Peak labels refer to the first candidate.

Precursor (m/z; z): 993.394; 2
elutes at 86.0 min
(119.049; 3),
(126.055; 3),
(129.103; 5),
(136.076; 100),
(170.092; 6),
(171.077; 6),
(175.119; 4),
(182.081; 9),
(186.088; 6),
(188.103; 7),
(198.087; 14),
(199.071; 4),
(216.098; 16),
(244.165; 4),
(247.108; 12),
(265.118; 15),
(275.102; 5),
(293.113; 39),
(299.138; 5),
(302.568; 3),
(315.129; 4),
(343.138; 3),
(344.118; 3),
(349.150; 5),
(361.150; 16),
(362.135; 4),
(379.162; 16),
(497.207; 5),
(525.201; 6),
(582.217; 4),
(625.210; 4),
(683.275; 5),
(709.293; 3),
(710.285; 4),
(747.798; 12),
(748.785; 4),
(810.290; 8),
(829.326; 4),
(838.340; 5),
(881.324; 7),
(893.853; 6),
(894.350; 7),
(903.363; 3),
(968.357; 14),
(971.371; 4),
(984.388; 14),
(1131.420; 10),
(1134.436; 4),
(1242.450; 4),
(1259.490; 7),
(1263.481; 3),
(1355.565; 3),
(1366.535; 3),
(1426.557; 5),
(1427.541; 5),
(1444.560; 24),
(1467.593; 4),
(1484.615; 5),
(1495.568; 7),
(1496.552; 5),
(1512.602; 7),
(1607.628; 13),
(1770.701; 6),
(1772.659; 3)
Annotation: 182.081: y1 | 625.210: y4 | 810.290: y6 | 881.324: y7 | 968.357: y8 | 1131.420: y9 | 1259.490: y10 | 1444.560: y12 | 1607.628: y13 | 1770.701: y14 | 216.098: b2 | 379.162: b3 | 1512.602: b13 | 293.113: y2-H2O | 1242.450: y10-NH3 | 1426.557: y12-H2O | 1427.541: y12-NH3 | 198.087: b2-H2O | 199.071: b2-NH3 | 361.150: b3-H2O | 362.135: b3-NH3 | 525.201: b4-NH3 | 582.217: b5-NH3 | 709.293: b6-H2O | 710.285: b6-NH3 | 838.340: b7-NH3 | 1495.568: b13-NH3 | 188.103: a2 | 984.388: precursor-H2O^2 | 186.088: int GQ | 349.150: int YGQ | 136.076: immonium Y
Peptide: QSYYGQQYSAGQEYEY, carrying a sodium ion in place of a proton (+21.982 Da) at an undetermined site
Probability correct: 0.90
Other contenders: none
Source protein: 86 kDa early-staged encapsulation inducing protein (enp-6, Q9Y1W5) | Protein's organism: Tenebrio molitor

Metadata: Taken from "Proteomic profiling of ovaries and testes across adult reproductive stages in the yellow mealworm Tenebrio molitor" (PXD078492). The sample under study is from Tenebrio molitor. Recorded for this sample: material: ovary; time: 1 days post-eclosion. Digestion was done with trypsin. For these measurements the instrument was Q Exactive HF and fragmentation was done by HCD.